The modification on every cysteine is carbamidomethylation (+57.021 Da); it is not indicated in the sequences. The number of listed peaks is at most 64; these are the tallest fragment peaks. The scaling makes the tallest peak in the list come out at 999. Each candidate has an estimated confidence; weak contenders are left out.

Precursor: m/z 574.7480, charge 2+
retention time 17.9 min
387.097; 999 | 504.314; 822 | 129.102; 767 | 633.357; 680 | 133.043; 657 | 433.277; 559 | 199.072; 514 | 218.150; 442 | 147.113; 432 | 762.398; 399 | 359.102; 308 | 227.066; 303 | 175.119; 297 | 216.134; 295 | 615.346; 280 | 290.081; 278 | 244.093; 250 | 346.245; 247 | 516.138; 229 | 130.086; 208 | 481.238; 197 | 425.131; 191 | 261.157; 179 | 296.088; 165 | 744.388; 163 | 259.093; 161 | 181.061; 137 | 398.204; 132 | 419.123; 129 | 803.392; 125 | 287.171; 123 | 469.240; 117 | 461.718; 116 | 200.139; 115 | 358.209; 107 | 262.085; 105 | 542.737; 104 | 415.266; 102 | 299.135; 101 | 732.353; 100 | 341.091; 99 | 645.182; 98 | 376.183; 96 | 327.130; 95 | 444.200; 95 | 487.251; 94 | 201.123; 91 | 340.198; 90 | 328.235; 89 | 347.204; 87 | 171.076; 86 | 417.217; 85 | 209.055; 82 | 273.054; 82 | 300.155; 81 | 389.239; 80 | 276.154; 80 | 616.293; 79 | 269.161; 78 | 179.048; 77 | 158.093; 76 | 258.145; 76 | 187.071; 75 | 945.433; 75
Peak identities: y1 147.113, y2 218.150, y3 346.245, y4 433.277, y5 504.314, y6 633.357, y7 762.398, y8^2+ 461.718, b2 227.066, b3 387.097, b4 516.138, b5 645.182, y1-H2O 129.102, y1-NH3 130.086, y2-H2O 200.139, y2-NH3 201.123, y3-H2O 328.235, y4-H2O 415.266, y6-H2O 615.346, y7-H2O 744.388, b2-H2O 209.055, a2 199.072, a3 359.102, internal SK 216.134, internal EE 259.093, internal CE-CO 262.085, internal ASK-H2O 269.161, internal ASK 287.171, internal CE 290.081, internal ASKA 358.209, internal CEE 419.123, imm. C(cam) 133.043
Interpretation: (-17.03)-QDCEEASKAK 99%
Mods: cyclisation to pyroglutamate on the N-terminus | Calculated monoisotopic mass: 1147.4816 Da | Explained intensity: 73% | Bonds covered: 8 of 9 | Source protein: Cingulin (CGN, Q9P2M7) | Residues: 695-704 | Observed mass: 1147.481 Da | Order not shown by the fragments: Q1-D2

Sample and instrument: The sample material stems from Homo sapiens. Sample details: clinical group: histologically normal; time: fetal; material: liver; extract: basic reversed-phase peptide fractionation; method: basic reversed-phase fractionation, LTQ Orbitrap Elite; fraction: 17. The digesting enzyme was trypsin. Method used for fragmentation: HCD.